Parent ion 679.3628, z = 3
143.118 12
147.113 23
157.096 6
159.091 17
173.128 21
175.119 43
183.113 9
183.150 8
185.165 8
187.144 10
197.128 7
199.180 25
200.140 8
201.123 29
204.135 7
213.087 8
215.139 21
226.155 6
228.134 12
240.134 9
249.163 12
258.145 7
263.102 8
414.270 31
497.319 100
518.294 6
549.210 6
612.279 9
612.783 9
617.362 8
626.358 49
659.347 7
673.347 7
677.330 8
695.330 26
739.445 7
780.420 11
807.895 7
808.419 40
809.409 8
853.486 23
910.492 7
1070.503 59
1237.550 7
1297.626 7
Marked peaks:
y1 +R	175.119
y4 +PPK	497.319
y4^2	249.163
y5 +E	626.358
y6 +L	739.445
y7 +N	853.486
b6	695.330
b7 +I	808.419
b9 +FD	1070.503
b11 +LN	1297.626
b6-H2O	677.330
a7	780.420
precursor-H2O^3	673.347
int SI-CO	173.128
int SI-H2O	183.113
int LN-CO	200.140
int SI	201.123
int PK	226.155
int LN	228.134
int FD	263.102
Peptide matches: {"RPC[Carbamidomethyl]PPSIFDLNLEPPKR": "99%"}
Precursor mass error: -0.4 ppm
Share of listed intensity explained: 64%
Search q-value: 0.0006
From protein: Uncharacterized protein (DPMN_106335, A0A9D4K4S5)
Position in protein: 121-137
Residues the ladder does not order: R1-S6, F8-D9, P14-K16

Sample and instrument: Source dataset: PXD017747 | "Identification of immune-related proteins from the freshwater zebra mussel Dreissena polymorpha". The analysed material came from Dreissena polymorpha. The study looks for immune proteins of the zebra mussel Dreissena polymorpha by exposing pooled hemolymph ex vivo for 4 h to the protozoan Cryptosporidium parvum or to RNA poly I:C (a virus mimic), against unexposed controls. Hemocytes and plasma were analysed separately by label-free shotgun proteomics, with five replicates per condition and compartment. The proteins were cleaved with trypsin. What were the spectra measured on? Q Exactive HF.